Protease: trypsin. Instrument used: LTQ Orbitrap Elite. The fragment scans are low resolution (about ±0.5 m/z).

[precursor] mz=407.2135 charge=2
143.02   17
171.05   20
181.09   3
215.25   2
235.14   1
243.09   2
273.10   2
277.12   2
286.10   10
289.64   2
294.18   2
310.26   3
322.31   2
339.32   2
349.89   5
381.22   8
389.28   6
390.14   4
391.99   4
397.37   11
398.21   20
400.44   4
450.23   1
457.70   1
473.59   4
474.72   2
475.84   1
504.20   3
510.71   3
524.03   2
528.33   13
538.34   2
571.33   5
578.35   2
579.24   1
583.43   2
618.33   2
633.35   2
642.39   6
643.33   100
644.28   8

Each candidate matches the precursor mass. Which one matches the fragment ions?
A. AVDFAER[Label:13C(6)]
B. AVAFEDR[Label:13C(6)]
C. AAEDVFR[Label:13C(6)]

Answer: A
Matches among the b and y ions: 10 for A, 6 for B and 3 for C.

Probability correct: 0.99
Peak labels: 643.33 = y5; 171.05 = b2; 398.21 = precursor-H2O²⁺; 143.02 = a2; 528.33 = y4; 286.10 = b3; 381.22 = y3; 644.28 = y5+i; 310.26 = y2; 181.09 = y1; 504.20 = b5